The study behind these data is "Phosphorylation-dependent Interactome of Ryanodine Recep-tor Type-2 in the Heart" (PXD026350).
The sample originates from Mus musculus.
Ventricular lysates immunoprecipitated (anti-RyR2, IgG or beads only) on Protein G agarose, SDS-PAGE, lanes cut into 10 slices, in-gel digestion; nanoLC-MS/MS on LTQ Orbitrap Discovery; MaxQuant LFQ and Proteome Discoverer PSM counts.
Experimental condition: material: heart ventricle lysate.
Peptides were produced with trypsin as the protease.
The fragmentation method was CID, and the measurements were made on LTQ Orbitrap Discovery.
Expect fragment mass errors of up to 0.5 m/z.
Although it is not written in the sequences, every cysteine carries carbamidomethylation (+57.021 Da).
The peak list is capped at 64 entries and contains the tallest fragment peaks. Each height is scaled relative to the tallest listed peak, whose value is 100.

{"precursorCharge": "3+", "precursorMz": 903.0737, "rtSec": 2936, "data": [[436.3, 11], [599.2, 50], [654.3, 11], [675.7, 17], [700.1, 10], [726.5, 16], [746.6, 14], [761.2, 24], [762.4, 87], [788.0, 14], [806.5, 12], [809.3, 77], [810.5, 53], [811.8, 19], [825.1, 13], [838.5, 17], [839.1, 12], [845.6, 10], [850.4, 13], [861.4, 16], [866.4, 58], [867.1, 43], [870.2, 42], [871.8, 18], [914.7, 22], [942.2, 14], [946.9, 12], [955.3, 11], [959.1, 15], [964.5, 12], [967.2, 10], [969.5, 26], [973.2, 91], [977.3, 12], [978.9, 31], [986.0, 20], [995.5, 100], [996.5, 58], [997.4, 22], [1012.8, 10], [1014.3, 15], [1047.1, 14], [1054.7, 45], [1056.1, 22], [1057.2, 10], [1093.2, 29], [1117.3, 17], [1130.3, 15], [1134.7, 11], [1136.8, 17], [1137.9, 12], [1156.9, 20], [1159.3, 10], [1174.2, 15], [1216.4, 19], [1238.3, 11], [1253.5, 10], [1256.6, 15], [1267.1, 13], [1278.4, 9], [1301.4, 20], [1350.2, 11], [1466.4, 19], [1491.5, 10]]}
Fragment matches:
ion	m/z
y3	436.3
y4	599.2
y5	762.4
y6	861.4
y9	1134.7
y12 2+	726.5
y15 2+	870.2
y18 2+	1056.1
b9	969.5
b12	1256.6
b19 2+	973.2
b20 2+	1054.7
b21 2+	1136.8
b22 2+	1216.4
b19-H2O 2+	964.5
y22 2+ or b23 2+	1267.1
Ranking:
1) SSSTAYMQLSSLTSEDSAVYYCTR | 90%
Monoisotopic mass: 2706.1789 Da
Precursor mass error: +7.5 ppm
Cleavages seen: 9 of 23
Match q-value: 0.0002
Precursor neutral mass: 2706.199 Da
Residues the ladder does not order: S1-Y6, M7-L9, S10-L12, T13-E15, D16-A18, T23-R24